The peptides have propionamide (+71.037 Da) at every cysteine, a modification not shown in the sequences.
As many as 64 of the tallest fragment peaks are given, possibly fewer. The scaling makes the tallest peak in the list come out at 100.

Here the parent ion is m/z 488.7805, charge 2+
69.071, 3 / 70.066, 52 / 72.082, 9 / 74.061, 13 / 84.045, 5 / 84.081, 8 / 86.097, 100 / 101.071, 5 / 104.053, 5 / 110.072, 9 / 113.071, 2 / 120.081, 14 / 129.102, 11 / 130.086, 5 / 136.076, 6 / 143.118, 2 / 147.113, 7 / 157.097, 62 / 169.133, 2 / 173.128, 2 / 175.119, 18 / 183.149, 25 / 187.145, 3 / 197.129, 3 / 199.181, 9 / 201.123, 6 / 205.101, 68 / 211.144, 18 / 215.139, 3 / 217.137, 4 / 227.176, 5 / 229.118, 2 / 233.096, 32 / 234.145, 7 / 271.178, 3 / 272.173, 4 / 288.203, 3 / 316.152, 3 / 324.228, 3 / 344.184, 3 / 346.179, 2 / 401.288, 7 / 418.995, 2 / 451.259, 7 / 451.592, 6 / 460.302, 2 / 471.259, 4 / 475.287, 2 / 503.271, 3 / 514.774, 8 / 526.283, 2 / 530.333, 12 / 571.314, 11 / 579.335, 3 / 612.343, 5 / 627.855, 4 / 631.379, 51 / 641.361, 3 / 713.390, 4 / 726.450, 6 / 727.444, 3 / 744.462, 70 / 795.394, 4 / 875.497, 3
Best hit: TMLTELLR (0.99)
Mods: none
Chemical formula: C42H77N11O13S
Cleavages seen: 7 of 7
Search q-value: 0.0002
Protein: Protein virilizer homolog (VIRMA, Q69YN4)
Neutral mass: 975.546 Da
Order not shown by the fragments: none
Fragment annotation: a1 74.061; imm. E-18 84.045; imm. L/I 86.097; imm. M 104.053; y1 175.119; internal-LT-28 187.145; internal-LT-18 197.129; internal-LL-28 199.181; a2 205.101; internal-LT 215.139; internal-LL 227.176; b2 233.096; y2-17 271.178; y2 288.203; internal-LTE 344.184; b3 346.179; y3 401.288; y4 530.333; y5 631.379; y6-18 726.450; y6 744.462; y7 875.497

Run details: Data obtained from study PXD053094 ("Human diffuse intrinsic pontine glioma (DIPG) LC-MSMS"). The origin of the sample is Homo sapiens. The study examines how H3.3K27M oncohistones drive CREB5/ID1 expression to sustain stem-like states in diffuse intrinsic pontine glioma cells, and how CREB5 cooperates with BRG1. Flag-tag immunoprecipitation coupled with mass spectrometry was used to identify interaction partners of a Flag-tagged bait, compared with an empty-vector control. The peptides come from proteins digested with trypsin. The instrument was Q Exactive HF, and the fragmentation method was HCD.